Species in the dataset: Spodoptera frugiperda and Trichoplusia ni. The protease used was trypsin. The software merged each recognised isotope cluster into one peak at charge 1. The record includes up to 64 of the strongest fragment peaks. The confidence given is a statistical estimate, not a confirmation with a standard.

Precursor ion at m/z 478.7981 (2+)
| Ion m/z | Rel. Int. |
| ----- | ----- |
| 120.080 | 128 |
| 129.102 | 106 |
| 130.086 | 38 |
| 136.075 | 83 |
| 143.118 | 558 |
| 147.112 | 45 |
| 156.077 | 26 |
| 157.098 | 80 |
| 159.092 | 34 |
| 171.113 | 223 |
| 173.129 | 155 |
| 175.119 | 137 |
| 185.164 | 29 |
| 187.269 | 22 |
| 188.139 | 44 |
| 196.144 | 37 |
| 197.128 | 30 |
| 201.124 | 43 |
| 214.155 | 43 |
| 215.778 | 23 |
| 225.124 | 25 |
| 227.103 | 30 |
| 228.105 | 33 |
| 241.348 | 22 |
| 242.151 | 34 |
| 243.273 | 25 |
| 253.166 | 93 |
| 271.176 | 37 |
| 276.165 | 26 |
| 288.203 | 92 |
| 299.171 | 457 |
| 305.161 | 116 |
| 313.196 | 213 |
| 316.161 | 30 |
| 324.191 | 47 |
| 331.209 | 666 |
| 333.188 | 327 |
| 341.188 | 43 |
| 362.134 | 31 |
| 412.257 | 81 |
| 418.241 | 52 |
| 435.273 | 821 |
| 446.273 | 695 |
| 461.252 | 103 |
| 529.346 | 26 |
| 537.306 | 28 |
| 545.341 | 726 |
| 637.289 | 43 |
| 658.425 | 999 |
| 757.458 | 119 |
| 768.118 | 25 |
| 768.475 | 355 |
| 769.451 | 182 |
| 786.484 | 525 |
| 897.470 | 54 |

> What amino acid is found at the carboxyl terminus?
R (arginine).

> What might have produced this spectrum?
GLQLVLGTR (99%)

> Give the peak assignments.
143.118 a2
171.113 b2
175.119 y1
214.155 int LQ-CO
242.151 int LQ
271.176 a3
276.165 y2
299.171 b3
316.161 y3-NH3
333.188 y3
412.257 b4
446.273 y4
545.341 y5
658.425 y6
768.475 y7-H2O
769.451 y7-NH3
786.484 y7

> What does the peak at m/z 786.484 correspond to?
At m/z 786.484 the ion is y7, which denotes the last 7 residues (QLVLGTR), charge 1+.

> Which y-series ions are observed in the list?
y1, y2, y3, y4, y5, y6 and y7.